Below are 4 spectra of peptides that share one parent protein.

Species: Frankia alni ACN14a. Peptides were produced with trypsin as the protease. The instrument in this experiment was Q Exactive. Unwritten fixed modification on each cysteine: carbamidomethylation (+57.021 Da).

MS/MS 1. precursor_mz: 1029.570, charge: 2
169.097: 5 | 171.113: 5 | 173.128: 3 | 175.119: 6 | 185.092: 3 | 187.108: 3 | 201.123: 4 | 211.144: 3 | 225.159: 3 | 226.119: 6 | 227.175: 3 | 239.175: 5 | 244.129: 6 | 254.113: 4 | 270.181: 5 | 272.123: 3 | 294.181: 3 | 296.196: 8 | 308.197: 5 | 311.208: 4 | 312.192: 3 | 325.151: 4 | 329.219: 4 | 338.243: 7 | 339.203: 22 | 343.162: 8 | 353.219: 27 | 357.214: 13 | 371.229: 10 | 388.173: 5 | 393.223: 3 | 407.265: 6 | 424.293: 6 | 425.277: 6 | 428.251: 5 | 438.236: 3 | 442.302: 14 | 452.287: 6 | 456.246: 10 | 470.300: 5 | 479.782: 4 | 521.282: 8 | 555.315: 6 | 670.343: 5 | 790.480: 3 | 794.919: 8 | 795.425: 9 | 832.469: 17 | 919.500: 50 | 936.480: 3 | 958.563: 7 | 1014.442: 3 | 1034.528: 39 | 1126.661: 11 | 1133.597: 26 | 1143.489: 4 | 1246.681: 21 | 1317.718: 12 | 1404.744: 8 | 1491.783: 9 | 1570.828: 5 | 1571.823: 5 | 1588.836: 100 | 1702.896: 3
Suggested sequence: LGVSLPSSALVDSPTLGAFAR
How sure: secure
Fragment matches:
ion	m/z
int VS-H2O	169.097
b2+	171.113
int SL-CO	173.128
y1+	175.119
int PS	185.092
int VS	187.108
int SL	201.123
int LP	211.144
int GVS-H2O	226.119
int GVS	244.129
int PSS-H2O	254.113
b3+	270.181
int PSS	272.123
int PTL-H2O	294.181
int PTL	312.192
a4+	329.219
b4-H2O+	339.203
int PSSA	343.162
b4+	357.214
int SALV	371.229
y3+	393.223
a5+	442.302
b5-H2O+	452.287
int PSSAL	456.246
b5+	470.300
y5+	521.282
int PSSALV	555.315
y16++	794.919
y16++ isotope	795.425
y8+	832.469
y9+	919.500
y10+	1034.528
y11+	1133.597
y12+	1246.681
y13+	1317.718
y14+	1404.744
y15+	1491.783
y16-H2O+	1570.828
y16-H2O+ isotope	1571.823
y16+	1588.836

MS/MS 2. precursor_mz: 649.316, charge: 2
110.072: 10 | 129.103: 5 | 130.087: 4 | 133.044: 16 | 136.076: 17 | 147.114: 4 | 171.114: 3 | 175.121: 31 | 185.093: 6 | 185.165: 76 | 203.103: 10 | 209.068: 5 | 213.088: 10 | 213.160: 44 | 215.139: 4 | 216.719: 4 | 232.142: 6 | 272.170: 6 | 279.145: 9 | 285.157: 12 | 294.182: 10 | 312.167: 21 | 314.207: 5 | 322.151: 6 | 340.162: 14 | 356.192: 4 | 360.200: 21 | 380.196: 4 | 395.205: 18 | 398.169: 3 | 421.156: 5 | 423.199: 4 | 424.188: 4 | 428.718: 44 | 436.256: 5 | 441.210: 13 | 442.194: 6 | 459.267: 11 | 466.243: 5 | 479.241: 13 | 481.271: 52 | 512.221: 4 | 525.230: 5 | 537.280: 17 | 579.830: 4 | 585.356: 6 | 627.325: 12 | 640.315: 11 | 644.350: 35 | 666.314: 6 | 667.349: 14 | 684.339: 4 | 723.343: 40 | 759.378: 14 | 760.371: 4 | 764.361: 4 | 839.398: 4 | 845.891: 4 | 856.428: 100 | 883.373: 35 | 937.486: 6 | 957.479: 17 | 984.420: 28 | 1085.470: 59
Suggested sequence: IVTTCGEAAYGR
How sure: secure
Fragment matches:
ion	m/z
immonium C(cam)	133.044
immonium Y	136.076
y1+	175.121
int TT-H2O	185.093
a2+	185.165
int TT	203.103
b2+	213.160
y2+	232.142
b3+	314.207
y3+	395.205
y8++	442.194
y4+	466.243
y5+	537.280
p-H2O++	640.315
y6+	666.314
y7+	723.343
y8+	883.373
y9+	984.420
y10+	1085.470

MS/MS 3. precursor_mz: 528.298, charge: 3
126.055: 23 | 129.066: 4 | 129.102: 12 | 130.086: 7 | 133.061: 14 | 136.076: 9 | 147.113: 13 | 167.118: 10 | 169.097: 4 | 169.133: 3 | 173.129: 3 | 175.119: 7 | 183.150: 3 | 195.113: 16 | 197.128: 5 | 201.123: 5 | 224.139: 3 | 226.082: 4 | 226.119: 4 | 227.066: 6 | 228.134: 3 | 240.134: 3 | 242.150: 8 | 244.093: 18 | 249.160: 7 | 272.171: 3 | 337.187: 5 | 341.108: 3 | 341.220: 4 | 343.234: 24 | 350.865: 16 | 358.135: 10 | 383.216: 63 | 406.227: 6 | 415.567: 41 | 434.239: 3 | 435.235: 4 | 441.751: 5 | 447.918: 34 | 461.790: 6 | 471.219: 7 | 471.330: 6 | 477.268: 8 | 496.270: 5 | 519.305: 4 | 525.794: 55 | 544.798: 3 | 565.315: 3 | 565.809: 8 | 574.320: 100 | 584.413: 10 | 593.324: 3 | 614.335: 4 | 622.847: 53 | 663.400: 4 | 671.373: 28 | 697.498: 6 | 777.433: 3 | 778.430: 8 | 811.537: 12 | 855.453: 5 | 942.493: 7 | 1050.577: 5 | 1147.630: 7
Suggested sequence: GALPPPPAAPAGSARPR
How sure: secure
Fragment matches:
ion	m/z
b2+	129.066
y1+	175.119
b3-H2O+	224.139
int PAG	226.119
int PAA	240.134
b3+	242.150
y2+	272.171
int PPAA	337.187
y8++	406.227
int PPPAA	434.239
y9++	441.751
y14+++	447.918
y10++	477.268
y11++	525.794
y12-H2O++	565.315
y12-NH3++	565.809
y12++	574.320
y13-NH3++	614.335
y13++	622.847
y14++	671.373
y11+	1050.577
y12+	1147.630
Likely interfering peptide: DQNLLKPVK, 2+, precursor 527.82. Ions: y1+ 147.113, b2+ 244.093, y3+ 343.234, b3+ 358.135, b4+ 471.219, y4+ 471.330, y5+ 584.413, y6+ 697.498, y7+ 811.537

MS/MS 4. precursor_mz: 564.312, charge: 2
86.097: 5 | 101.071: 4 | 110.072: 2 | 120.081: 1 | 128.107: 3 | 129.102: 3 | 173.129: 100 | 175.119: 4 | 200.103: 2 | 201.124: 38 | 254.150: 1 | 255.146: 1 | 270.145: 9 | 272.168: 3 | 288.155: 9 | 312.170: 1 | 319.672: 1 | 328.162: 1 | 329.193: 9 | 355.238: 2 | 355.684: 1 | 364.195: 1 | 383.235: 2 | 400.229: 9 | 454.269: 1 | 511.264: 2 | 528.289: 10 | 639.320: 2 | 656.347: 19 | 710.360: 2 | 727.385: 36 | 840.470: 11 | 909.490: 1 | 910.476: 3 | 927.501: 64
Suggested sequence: TVSLAQQAGPR
How sure: secure
Fragment matches:
ion	m/z
immonium L/I	86.097
immonium Q	101.071
a2+	173.129
y1+	175.119
int AQ	200.103
b2+	201.124
y2-NH3+	255.146
b3-H2O+	270.145
y2+	272.168
b3+	288.155
y3-NH3+	312.170
int AQQ	328.162
y3+	329.193
y7-NH3++	355.684
y7++	364.195
y4+	400.229
b5-H2O+	454.269
y5-NH3+	511.264
y5+	528.289
y6-NH3+	639.320
y6+	656.347
y7-NH3+	710.360
y7+	727.385
y8+	840.470
y9-H2O+	909.490
y9-NH3+	910.476
y9+	927.501

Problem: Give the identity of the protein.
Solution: Mixed type I polyketide synthase-non ribosomal peptide synthetase (FRAAL1880, Q0RPK1).

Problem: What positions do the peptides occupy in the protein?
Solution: IVTTCGEAAYGR (331-342), GALPPPPAAPAGSARPR (560-576), LGVSLPSSALVDSPTLGAFAR (623-643), TVSLAQQAGPR (644-654).

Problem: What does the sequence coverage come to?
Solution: Covered: 61 of 941 residues = 6%.